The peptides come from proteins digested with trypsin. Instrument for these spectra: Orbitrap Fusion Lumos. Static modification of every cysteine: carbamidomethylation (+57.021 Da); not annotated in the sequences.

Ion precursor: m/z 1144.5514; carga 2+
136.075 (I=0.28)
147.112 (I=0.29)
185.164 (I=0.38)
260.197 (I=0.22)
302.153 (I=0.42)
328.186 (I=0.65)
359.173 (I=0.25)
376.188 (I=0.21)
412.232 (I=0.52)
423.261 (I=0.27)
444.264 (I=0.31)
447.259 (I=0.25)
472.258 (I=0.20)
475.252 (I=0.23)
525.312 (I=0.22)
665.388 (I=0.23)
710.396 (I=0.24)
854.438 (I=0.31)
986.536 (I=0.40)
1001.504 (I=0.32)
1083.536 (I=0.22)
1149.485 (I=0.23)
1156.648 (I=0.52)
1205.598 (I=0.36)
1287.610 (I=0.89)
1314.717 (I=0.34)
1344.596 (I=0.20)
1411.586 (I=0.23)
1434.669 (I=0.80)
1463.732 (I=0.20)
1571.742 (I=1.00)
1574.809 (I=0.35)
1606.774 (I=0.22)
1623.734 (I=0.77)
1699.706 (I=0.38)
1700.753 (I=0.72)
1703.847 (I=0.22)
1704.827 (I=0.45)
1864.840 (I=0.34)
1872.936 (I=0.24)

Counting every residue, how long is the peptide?
The peptide is 19 residues long.

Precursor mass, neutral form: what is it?
Multiplying (m/z − 1.00728) by 2 gives a neutral mass of 2287.088 Da.

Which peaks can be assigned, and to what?
- y1 +K, 147.112
- y2 +L, 260.197
- y3 +Y, 423.261
- y5 +LE, 665.388
- y9, 1083.536
- y11 +GF, 1287.610
- y12 +F, 1434.669
- y13 +H, 1571.742
- y14 +E, 1700.753
- b3 +VID, 328.186
- b4 +F, 475.252
- b7 +IEH, 854.438
- b8 +F, 1001.504
- b10 +GF, 1205.598
- b14, 1623.734
- a2, 185.164
- a4, 447.259
- internal IDF, 376.188
- imm Y, 136.075

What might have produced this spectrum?
VIDFIEHFGFSESDLEYLK
Chance of being right: 90%

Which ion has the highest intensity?
The annotation at m/z 1571.742 is y13, which stands for the last 13 residues (HFGFSESDLEYLK), charge 1+.

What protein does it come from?
Nicotinate phosphoribosyltransferase (NCTC7972_03006, A0A8G2I2E8), residues 58 to 76; number of other genes with the same peptide: 11.

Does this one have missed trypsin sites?
Missed sites: 0.